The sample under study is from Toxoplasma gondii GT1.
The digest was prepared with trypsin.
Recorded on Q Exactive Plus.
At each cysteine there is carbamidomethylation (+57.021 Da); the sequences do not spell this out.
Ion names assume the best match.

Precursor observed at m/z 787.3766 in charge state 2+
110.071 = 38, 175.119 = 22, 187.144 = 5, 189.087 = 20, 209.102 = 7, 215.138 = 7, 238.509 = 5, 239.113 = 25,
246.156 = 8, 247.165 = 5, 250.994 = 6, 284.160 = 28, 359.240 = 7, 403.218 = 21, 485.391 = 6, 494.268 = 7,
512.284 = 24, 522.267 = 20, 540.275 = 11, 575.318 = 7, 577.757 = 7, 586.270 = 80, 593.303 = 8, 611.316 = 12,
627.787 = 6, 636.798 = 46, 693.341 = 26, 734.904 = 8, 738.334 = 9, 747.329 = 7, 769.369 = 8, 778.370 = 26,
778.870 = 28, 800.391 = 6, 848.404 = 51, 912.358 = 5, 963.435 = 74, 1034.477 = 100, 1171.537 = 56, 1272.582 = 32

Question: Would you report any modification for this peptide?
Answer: Negative.

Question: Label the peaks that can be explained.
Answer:
ion	m/z
y(1) +R	175.119
y(2) +A	246.156
y(3) +I	359.240
y(5) +SE	575.318
y(8) +GSE	848.404
y(9) +D	963.435
y(10) +A	1034.477
y(11) +H	1171.537
y(11)++	586.270
y(12) +T	1272.582
y(12)++	636.798
y(13)++ +I	693.341
b(2) +ST	189.087
b(4) +IT	403.218
b(5) +H	540.275
b(6) +A	611.316
y(11)-NH3++	577.757
y(12)-H2O++	627.787
b(3)-H2O	284.160
b(5)-H2O	522.267
b(6)-H2O	593.303
a(5)	512.284
prec-H2O++	778.370
prec-NH3++	778.870
TI-CO internal	187.144
HA internal	209.102
TI internal	215.138
TH internal	239.113
imm H	110.071

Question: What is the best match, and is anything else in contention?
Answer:
1. STITHADGSESEIAR	near certain, 99%